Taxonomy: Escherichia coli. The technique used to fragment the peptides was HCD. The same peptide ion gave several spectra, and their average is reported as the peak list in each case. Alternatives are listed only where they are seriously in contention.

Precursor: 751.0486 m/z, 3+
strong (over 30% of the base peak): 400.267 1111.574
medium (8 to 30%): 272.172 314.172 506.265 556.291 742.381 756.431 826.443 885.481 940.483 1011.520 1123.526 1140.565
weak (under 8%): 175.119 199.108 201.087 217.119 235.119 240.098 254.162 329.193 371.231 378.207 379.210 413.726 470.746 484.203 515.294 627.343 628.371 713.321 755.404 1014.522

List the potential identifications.
KLEQQQANAEPEEQIDPRK
Match probability: 0.99

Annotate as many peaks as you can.
| m/z | ion |
|---|---|
| 400.267 | y(3) |
| 1111.574 | y(9) |
| 1140.565 | b(10) |
| 556.291 | y(9)(2+) |
| 506.265 | b(9)(2+) |
| 1011.520 | b(9) |
| 826.443 | b(7) |
| 885.481 | y(7) |
| 756.431 | y(6) |
| 940.483 | b(8) |
| 755.404 | b(6) |
| 1014.522 | y(8) |
| 484.203 | int PEEQ |
| 470.746 | b(8)(2+) |
| 254.162 | int PR |
| 515.294 | y(4) |
| 627.343 | b(5) |
| 413.726 | b(7)(2+) |
| 201.087 | int AE |
| 371.231 | b(3) |
| 378.207 | b(6)(2+) |

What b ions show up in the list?
b3, b5, b6, b7, b8, b9 and b10.